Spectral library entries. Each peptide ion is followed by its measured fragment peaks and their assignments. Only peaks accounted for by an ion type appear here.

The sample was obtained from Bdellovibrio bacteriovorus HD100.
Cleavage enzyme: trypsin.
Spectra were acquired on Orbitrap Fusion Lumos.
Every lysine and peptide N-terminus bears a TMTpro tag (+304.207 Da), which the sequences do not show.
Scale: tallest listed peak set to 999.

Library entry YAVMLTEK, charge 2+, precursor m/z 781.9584
305.214	683	cleaved tag
451.319	979	y1
468.278	462	b1
539.314	685	b2
580.361	477	y2
638.384	999	b3
681.409	553	y3
769.424	662	b4
794.494	538	y4
882.503	662	b5
925.533	612	y5
983.557	181	b6
1024.605	186	y6
1095.641	339	y7
1112.603	334	b7
Certainty: 99%

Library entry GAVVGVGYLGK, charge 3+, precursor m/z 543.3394
136.075	349	immonium Y
214.118	47	GVG internal
221.092	21	GY internal
305.214	58	cleaved tag
362.233	30	b1
405.277	31	a2
433.272	141	b2
451.320	165	y1
504.345	58	a3
508.340	999	y2
532.340	428	b3
621.424	301	y3
631.409	297	b4
688.430	810	b5
784.487	36	y4
787.499	107	b6
841.508	114	y5
844.520	562	b7
979.586	36	a8
1007.585	47	b8
Certainty: 99%

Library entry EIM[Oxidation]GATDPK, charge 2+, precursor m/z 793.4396
305.214	57	cleaved tag
406.261	37	a1
434.257	199	b1
451.318	42	y1
519.345	136	a2
547.335	104	b2
548.372	999	y2
630.377	47	b3-CH4SO
663.399	49	y3
687.401	27	b4-CH4SO
694.377	35	b3
758.434	41	b5-CH4SO
761.441	766	prec-CH4SO(2+)
764.447	31	y4
784.440	23	prec-H2O(2+)
822.435	24	b5
835.486	11	y5
859.481	38	b6-CH4SO
892.505	57	y6
923.483	19	b6
974.510	429	b7-CH4SO
1038.508	245	b7
1088.627	32	y8-CH4SO
1152.627	14	y8
Certainty: 99%